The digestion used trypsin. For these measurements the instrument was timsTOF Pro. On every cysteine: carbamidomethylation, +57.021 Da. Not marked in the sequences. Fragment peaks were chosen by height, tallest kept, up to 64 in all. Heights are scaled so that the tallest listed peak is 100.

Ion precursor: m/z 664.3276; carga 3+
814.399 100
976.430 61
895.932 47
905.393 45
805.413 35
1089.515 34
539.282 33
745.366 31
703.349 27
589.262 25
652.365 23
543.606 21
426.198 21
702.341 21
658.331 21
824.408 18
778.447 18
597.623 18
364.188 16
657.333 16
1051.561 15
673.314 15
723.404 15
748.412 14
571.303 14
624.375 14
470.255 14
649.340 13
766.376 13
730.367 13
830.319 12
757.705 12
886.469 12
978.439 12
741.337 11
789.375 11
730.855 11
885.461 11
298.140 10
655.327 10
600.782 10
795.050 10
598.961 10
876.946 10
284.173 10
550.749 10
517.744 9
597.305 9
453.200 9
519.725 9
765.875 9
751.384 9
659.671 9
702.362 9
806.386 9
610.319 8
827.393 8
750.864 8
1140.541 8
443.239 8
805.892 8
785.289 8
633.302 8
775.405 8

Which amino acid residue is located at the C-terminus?
K = lysine.

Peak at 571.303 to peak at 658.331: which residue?
The interval measures 87.028 and matches serine (S), residue mass 87.032.

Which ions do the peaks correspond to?
814.399  y(14)++
976.430  y(8)
895.932  y(15)++
905.393  y(7)
1089.515  y(9)
539.282  int PAEQL
745.366  y(6)
652.365  int PAEQLL
426.198  int PAEQ
658.331  y(5)
597.623  y(15)+++
364.188  b(3)
571.303  y(4)
470.255  y(3)
766.376  y(13)++ M+1
789.375  b(7)
298.140  int PAE
284.173  y(2)
453.200  y(7)++
765.875  y(13)++
805.892  y(14)-NH3++

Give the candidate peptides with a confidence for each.
TVYPAEQLLACSSTWHK
ID confidence: very high
Next best: none in contention